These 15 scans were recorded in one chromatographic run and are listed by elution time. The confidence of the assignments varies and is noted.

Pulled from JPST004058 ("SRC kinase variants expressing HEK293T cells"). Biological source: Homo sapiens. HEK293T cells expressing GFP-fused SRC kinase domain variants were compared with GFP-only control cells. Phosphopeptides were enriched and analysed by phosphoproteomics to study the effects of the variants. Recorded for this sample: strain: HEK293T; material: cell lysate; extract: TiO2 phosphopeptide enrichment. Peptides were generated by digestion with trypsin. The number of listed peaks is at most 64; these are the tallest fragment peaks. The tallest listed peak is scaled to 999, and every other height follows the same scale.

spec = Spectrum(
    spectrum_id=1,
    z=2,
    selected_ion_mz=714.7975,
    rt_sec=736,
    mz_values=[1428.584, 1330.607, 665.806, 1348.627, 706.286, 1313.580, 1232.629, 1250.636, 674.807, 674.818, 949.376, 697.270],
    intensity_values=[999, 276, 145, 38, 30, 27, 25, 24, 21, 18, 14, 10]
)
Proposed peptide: RRS[Phospho]PSPY[Phospho]YSR
Confidence: 15%
Also possible: RRS[Phospho]PSPYY[Phospho]SR [15%]; RRS[Phospho]PS[Phospho]PYYSR [15%]; RRS[Phospho]PSPYYS[Phospho]R [5%]
Precursor neutral mass: 1427.580 Da
Matched peaks under the best match: 665.806 (precursor-98(2+)), 706.286 (precursor-17(2+)), 949.376 (y(7)), 1428.584 (precursor)

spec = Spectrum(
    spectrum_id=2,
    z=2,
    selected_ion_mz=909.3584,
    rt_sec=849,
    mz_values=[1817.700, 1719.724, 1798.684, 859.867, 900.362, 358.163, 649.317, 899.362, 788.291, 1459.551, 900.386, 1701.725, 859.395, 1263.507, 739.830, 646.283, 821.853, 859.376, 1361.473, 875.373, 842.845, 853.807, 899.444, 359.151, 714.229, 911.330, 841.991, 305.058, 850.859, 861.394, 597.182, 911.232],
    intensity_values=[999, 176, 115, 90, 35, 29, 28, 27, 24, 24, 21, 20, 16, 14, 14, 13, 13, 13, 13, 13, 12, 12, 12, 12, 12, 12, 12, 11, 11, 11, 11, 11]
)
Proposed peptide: IEDVGS[Phospho]DEEDDSGKDK
Confidence: 75%
Also possible: IEDVGSDEEDDS[Phospho]GKDK [15%]
Precursor neutral mass: 1816.702 Da
Matched peaks under the best match: 358.163 (b(3)), 649.317 (y(6)), 788.291 (y(14)(2+)), 875.373 (y(8)-18), 900.362 (precursor-18(2+)), 1263.507 (y(12)-98), 1361.473 (y(12)), 1817.700 (precursor)

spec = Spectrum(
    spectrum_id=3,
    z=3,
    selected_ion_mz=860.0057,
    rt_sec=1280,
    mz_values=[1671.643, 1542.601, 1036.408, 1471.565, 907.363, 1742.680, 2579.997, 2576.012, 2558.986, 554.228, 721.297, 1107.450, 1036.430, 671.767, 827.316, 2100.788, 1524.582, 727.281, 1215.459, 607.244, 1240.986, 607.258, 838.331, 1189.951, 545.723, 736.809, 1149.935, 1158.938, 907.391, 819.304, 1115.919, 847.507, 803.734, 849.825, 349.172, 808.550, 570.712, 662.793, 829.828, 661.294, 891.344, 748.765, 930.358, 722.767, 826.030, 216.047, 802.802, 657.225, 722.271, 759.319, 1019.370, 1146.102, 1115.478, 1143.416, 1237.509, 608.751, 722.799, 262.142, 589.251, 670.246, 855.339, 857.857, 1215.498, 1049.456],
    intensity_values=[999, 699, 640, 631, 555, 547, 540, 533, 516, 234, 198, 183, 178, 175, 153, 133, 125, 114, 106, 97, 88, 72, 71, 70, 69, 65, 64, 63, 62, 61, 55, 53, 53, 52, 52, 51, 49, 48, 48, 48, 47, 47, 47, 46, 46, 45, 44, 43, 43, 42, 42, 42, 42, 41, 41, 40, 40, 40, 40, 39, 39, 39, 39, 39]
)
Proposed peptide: VTETSSHDIY[Phospho]EEAEADNEESDK
Confidence: 95%
Calculated mass: 2576.9916 Da; Backbone bonds with an ion: 11 of 21; Precursor neutral mass: 2576.995 Da
Matched peaks: 262.142 (y(2)), 349.172 (y(3)), 554.228 (y(10)(2+)), 589.251 (y(5)-18), 607.244 (b(10)(2+)), 607.258 (y(5)), 671.767 (b(11)(2+)), 721.297 (y(6)), 727.281 (b(12)-18(2+)), 819.304 (y(7)-17), 827.316 (b(14)-18(2+)), 907.363 (y(8)), 1036.408 (y(9)), 1107.450 (y(10)), 1115.919 (y(19)-18(2+)), 1149.935 (b(20)-18(2+)), 1158.938 (b(20)(2+)), 1471.565 (b(12)), 1524.582 (b(13)-18), 1542.601 (b(13)), 1671.643 (b(14)), 1742.680 (b(15)), 2100.788 (b(18))

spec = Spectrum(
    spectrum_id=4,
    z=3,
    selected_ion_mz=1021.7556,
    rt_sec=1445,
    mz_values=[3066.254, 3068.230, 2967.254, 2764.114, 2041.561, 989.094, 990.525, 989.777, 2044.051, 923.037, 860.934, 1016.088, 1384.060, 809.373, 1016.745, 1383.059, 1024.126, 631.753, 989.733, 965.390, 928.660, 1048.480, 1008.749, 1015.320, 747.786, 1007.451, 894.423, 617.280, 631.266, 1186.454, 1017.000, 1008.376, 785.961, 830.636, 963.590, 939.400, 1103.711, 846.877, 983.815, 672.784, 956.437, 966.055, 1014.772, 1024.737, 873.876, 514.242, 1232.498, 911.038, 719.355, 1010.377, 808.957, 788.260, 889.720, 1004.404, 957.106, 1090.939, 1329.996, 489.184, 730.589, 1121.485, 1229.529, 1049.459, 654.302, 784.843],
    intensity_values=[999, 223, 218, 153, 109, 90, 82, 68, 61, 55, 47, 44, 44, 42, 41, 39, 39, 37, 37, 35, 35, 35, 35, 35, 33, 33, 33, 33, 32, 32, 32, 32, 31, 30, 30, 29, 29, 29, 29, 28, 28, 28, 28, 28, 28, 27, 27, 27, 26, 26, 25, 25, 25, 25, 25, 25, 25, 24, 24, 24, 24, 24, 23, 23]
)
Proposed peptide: VAEPGAEATSSTGEES[Phospho]GS[Phospho]EHPPAVPMHNK
Confidence: 10%
Also possible: VAEPGAEATSS[Phospho]TGEESGS[Phospho]EHPPAVPMHNK [10%]; VAEPGAEATS[Phospho]STGEESGS[Phospho]EHPPAVPMHNK [5%]; VAEPGAEATSS[Phospho]TGEES[Phospho]GSEHPPAVPMHNK [5%]
Precursor neutral mass: 3062.245 Da
Matched peaks under the best match: 654.302 (b(7)), 989.094 (precursor-98(3+)), 990.525 (y(9)), 1016.088 (precursor-17(3+)), 2764.114 (y(26))

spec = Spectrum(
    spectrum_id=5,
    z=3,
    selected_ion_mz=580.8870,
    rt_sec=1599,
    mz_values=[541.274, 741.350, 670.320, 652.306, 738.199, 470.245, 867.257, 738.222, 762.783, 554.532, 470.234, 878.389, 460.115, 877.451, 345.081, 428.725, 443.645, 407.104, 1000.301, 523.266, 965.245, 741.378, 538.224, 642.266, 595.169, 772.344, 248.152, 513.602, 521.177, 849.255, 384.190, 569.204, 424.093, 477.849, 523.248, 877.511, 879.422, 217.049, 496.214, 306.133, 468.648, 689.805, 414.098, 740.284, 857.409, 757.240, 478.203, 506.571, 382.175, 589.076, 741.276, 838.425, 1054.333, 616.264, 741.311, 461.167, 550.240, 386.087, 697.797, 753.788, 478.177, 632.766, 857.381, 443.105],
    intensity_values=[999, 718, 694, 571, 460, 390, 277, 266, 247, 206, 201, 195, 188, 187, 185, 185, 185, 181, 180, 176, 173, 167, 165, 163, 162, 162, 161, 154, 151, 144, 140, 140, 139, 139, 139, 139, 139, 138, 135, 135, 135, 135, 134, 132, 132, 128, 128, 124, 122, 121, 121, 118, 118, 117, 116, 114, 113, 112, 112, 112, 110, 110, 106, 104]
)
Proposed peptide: DTY[Phospho]YDFDAEAADHK
Confidence: 55%
Also possible: DTYY[Phospho]DFDAEAADHK [40%]
Precursor neutral mass: 1739.639 Da
Matched peaks under the best match: 382.175 (y(3)-17), 460.115 (b(3)), 470.234 (y(4)), 523.266 (y(5)-18), 541.274 (y(5)), 632.766 (y(11)-17(2+)), 652.306 (y(6)-18), 670.320 (y(6)), 738.199 (b(5)), 741.350 (y(7)), 753.788 (y(12)-18(2+)), 762.783 (y(12)(2+)), 867.257 (b(6)-18), 1000.301 (b(7))

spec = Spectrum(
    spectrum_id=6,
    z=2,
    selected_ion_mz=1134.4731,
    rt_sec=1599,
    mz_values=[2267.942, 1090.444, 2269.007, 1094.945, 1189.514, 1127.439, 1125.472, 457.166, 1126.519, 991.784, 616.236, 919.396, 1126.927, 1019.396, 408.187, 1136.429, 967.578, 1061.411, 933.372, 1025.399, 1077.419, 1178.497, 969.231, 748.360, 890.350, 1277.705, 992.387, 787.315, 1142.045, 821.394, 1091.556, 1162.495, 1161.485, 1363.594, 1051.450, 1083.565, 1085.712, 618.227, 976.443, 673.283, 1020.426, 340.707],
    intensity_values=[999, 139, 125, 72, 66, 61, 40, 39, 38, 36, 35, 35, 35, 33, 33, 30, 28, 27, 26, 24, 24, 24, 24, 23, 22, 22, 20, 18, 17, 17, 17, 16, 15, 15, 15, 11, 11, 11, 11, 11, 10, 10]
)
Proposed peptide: DWENASTTSSVASGTEY[Phospho]TGPK
Confidence: 75%
Also possible: DWENASTTSSVASGTEYT[Phospho]GPK [5%]; DWENASTTSSVAS[Phospho]GTEYTGPK [5%]
Precursor neutral mass: 2266.932 Da
Matched peaks under the best match: 616.236 (b(5)), 673.283 (y(13)-18(2+)), 919.396 (y(18)(2+)), 992.387 (b(9)), 1061.411 (b(10)-18), 1090.444 (y(10)), 1125.472 (precursor-18(2+)), 1178.497 (b(11)), 1189.514 (y(11)), 2267.942 (precursor)

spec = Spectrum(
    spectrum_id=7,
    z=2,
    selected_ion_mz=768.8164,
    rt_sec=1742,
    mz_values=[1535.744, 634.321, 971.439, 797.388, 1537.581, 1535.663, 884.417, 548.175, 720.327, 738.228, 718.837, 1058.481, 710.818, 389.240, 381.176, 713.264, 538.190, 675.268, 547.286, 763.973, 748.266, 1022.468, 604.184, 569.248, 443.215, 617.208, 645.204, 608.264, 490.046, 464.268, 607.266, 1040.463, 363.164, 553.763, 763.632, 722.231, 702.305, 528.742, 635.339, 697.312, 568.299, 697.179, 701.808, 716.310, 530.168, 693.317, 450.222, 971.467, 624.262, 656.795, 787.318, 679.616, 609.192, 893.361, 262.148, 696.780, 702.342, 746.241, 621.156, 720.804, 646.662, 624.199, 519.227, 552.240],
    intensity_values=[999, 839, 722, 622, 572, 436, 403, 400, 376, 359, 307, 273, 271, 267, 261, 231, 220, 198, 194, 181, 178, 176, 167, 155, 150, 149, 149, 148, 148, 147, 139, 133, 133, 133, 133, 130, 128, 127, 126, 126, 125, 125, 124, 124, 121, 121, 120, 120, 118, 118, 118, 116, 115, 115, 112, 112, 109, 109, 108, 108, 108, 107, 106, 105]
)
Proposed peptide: [Gln->pyro-Glu]-QLS[Phospho]SSSSYSGDISR
Confidence: 50%
Also possible: [Gln->pyro-Glu]-QLSS[Phospho]SSSYSGDISR [45%]
Precursor neutral mass: 1535.618 Da
Matched peaks under the best match: 262.148 (y(2)), 381.176 (b(4)-98), 547.286 (y(5)), 548.175 (b(5)-18), 634.321 (y(6)), 797.388 (y(7)), 884.417 (y(8)), 971.439 (y(9)), 1040.463 (y(10)-18), 1058.481 (y(10))

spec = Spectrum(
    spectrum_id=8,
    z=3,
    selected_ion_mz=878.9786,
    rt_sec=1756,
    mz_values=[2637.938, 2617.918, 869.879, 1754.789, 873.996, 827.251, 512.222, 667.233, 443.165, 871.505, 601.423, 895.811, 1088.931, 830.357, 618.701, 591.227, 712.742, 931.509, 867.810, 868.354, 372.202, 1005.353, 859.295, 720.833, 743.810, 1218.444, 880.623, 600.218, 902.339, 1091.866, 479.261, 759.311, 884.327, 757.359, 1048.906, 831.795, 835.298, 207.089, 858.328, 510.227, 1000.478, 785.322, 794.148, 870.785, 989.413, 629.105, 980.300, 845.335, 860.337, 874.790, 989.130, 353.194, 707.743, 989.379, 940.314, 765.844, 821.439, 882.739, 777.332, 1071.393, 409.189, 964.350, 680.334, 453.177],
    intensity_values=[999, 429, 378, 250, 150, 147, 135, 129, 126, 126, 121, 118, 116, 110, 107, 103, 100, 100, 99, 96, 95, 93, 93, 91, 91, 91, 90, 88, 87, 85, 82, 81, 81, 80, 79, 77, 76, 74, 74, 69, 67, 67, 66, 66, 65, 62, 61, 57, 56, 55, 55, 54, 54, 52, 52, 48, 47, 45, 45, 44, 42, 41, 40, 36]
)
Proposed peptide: FGTM[Oxidation]SSMSGADDTVY[Phospho]MEY[Phospho]HSSR
Confidence: 50%
Precursor neutral mass: 2633.914 Da
Matched peaks: 453.177 (b(4)), 707.743 (y(10)-18(2+)), 831.795 (y(12)(2+)), 858.328 (y(6)), 884.327 (b(9)-18), 895.811 (y(14)(2+)), 902.339 (b(9)), 1091.866 (y(18)(2+))

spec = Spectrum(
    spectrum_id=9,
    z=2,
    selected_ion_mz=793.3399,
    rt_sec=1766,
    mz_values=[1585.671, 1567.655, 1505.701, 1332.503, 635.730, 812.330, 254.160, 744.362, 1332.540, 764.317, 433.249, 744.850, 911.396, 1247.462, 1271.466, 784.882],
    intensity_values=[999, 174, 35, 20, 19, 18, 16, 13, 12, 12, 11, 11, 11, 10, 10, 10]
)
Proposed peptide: RPDVTY[Phospho]VY[Phospho]DVAK
Confidence: 80%
Also possible: RPDVT[Phospho]YVY[Phospho]DVAK [10%]
Precursor neutral mass: 1584.665 Da
Matched peaks under the best match: 254.160 (b(2)), 744.362 (precursor-98(2+)), 812.330 (b(6)), 911.396 (b(7)), 1332.503 (y(10)), 1585.671 (precursor)

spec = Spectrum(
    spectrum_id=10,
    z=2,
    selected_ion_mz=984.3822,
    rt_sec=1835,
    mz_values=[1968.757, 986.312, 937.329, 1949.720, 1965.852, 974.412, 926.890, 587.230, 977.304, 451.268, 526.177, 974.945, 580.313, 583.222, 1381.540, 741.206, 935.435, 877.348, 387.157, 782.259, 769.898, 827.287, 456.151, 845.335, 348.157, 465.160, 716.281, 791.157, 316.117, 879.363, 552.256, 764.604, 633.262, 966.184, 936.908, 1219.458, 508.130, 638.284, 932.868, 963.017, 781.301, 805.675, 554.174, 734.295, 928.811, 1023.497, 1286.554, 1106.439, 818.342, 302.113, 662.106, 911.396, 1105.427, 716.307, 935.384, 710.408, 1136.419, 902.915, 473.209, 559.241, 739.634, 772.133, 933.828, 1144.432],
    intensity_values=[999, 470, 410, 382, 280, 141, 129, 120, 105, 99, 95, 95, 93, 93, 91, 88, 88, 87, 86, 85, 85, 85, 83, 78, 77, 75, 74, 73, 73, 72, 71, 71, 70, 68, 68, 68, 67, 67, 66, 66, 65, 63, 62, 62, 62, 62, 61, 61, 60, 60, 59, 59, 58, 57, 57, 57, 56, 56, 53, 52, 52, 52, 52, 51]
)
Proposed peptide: AADEEAFEDNS[Phospho]EEYIR
Confidence: 90%
Calculated mass: 1966.7470 Da; Backbone bonds with an ion: 6 of 15; Precursor neutral mass: 1966.750 Da
Matched peaks: 387.157 (b(4)), 451.268 (y(3)), 559.241 (a(6)), 580.313 (y(4)), 587.230 (b(6)), 734.295 (b(7)), 845.335 (b(8)-18), 935.384 (precursor-98(2+)), 1105.427 (y(8)), 1106.439 (y(8)+i), 1381.540 (y(10))

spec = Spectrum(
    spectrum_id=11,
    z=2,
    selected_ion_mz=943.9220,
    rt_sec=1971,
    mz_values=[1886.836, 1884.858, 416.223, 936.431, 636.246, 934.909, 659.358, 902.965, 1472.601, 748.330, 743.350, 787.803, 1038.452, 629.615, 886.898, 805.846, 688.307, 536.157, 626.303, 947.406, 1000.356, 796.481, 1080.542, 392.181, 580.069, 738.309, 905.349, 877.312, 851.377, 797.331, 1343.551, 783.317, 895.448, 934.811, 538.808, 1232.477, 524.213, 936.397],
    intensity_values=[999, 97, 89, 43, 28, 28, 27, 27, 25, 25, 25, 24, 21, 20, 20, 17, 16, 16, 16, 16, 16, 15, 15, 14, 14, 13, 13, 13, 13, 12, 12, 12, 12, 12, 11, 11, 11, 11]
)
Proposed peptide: YLDEDTIY[Phospho]HLQPSGR
Confidence: 80%
Also possible: YLDEDT[Phospho]IYHLQPSGR [5%]
Precursor neutral mass: 1885.829 Da
Matched peaks under the best match: 392.181 (b(3)), 416.223 (y(4)), 626.303 (y(10)(2+)), 636.246 (b(5)), 748.330 (y(12)(2+)), 797.331 (y(13)-17(2+)), 805.846 (y(13)(2+)), 934.909 (precursor-18(2+)), 1343.551 (b(10)), 1886.836 (precursor)

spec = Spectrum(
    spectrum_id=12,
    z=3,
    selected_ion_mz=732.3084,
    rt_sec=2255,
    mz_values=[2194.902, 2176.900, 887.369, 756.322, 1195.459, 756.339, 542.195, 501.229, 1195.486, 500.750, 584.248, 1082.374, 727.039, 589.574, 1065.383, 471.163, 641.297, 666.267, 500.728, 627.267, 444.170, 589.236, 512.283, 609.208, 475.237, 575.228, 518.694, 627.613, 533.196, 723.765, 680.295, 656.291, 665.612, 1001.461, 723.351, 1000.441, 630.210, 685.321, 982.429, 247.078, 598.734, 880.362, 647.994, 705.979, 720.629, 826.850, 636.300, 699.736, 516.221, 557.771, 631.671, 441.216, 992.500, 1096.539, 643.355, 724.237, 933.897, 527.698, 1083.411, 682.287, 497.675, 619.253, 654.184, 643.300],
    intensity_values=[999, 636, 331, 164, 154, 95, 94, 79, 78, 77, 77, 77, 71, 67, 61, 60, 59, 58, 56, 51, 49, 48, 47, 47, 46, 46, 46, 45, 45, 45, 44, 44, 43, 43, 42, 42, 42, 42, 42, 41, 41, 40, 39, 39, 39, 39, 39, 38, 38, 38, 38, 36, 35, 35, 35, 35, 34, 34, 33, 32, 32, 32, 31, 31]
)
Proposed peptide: EADLDHY[Phospho]SAIIMDEAHER
Confidence: 90%
Calculated mass: 2193.9038 Da; Backbone bonds with an ion: 9 of 17; Precursor neutral mass: 2193.903 Da
Matched peaks: 441.216 (y(3)), 500.728 (y(8)(2+)), 589.236 (b(10)-18(2+)), 627.267 (y(15)(3+)), 636.300 (y(11)(2+)), 641.297 (y(5)), 665.612 (y(16)(3+)), 756.322 (y(6)), 887.369 (y(7)), 982.429 (y(8)-18), 1000.441 (y(8)), 1082.374 (b(9)), 1195.459 (b(10)), 2194.902 (precursor)

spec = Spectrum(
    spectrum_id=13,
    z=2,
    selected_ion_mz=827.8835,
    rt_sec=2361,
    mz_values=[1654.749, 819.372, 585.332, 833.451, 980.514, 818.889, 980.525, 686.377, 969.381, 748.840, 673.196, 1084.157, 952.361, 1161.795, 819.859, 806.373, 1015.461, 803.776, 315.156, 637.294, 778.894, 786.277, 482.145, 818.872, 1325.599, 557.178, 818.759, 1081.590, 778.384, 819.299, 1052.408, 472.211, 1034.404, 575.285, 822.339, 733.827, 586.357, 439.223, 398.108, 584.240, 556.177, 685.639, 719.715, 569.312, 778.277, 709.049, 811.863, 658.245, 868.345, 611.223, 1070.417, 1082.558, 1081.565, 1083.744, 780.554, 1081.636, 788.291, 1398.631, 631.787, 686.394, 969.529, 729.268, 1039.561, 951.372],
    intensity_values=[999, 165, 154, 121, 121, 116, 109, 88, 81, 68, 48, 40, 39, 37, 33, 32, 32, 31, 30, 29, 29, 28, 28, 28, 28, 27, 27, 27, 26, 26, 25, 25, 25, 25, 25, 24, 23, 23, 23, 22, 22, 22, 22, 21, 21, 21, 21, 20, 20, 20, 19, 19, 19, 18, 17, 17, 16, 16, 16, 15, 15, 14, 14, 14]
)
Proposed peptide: TGTAY[Phospho]TFFTPNNIK
Confidence: 85%
Calculated mass: 1653.7440 Da; Backbone bonds with an ion: 6 of 13; Precursor neutral mass: 1653.752 Da
Matched peaks: 556.177 (b(5)-18), 585.332 (y(5)), 686.377 (y(6)), 748.840 (y(12)(2+)), 778.894 (precursor-98(2+)), 818.872 (precursor-18(2+)), 819.372 (precursor-17(2+)), 833.451 (y(7)), 951.372 (b(8)-18), 969.381 (b(8)), 980.525 (y(8)), 1052.408 (b(9)-18), 1070.417 (b(9)), 1081.565 (y(9)), 1654.749 (precursor)

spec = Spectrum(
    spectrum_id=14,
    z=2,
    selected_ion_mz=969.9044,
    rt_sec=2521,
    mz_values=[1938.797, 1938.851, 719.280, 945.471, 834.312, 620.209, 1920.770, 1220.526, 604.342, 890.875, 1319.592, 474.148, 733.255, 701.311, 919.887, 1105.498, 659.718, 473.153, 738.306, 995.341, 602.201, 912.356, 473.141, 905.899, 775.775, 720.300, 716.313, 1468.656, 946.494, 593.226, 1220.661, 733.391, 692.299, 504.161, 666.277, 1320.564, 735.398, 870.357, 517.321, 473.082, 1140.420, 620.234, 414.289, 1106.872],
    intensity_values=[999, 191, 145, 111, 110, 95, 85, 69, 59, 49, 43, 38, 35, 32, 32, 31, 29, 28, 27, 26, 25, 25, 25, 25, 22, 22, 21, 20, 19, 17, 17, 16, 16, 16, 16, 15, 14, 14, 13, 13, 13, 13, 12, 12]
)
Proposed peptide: TGY[Phospho]AFVDC[Carbamidomethyl]PDESWALK
Confidence: 99%
Calculated mass: 1937.7907 Da; Backbone bonds with an ion: 9 of 15; Precursor neutral mass: 1937.794 Da
Matched peaks: 473.141 (b(4)), 517.321 (y(4)), 602.201 (b(5)-18), 604.342 (y(5)), 620.209 (b(5)), 719.280 (b(6)), 733.391 (y(6)), 834.312 (b(7)), 890.875 (y(14)(2+)), 945.471 (y(8)), 1105.498 (y(9)), 1220.526 (y(10)), 1319.592 (y(11)), 1938.797 (precursor)

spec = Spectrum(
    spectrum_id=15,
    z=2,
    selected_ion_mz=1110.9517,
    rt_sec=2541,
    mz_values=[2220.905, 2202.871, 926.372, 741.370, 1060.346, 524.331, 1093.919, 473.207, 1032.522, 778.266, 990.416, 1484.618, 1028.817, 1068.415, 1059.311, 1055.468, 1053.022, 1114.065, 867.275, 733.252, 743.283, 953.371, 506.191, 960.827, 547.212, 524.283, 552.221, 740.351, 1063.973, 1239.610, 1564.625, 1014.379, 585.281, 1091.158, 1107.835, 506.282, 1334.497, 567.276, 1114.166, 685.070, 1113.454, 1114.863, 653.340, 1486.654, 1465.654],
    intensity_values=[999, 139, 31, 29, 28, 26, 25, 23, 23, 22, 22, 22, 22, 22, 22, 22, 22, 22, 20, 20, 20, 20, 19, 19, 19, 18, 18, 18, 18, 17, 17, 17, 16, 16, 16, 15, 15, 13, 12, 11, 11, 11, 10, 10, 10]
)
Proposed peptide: QQNES[Phospho]AEDEQELSEVFMK
Confidence: 90%
Calculated mass: 2219.8930 Da; Backbone bonds with an ion: 5 of 17; Precursor neutral mass: 2219.889 Da
Matched peaks: 524.283 (y(4)), 653.340 (y(5)), 740.351 (y(6)), 867.275 (b(7)), 1239.610 (y(10)), 1465.654 (y(12)-18)